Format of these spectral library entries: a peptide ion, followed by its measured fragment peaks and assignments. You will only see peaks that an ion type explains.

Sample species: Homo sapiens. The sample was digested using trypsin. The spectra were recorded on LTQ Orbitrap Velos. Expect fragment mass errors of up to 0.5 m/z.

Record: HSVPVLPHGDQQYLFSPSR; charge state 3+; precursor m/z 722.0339
peak 225.21 I=6 b2
peak 324.33 I=8 b3
peak 359.37 I=4 y3
peak 446.33 I=13 y4
peak 593.44 I=21 y5
peak 615.27 I=77 b6-H2O
peak 633.61 I=15 b6
peak 730.30 I=24 b13++ or b7
peak 766.71 I=60 y13++
peak 823.18 I=17 y14++
peak 869.67 I=19 y7
peak 921.36 I=100 y16++
peak 970.98 I=35 y17++
peak 1014.44 I=34 y18++
peak 1125.74 I=10 y9
peak 1240.79 I=8 y10
peak 1297.81 I=19 y11
peak 1298.73 I=12 y11 isotope
peak 1531.89 I=11 y13
peak 1533.00 I=5 y13 isotope
Posterior probability: 99%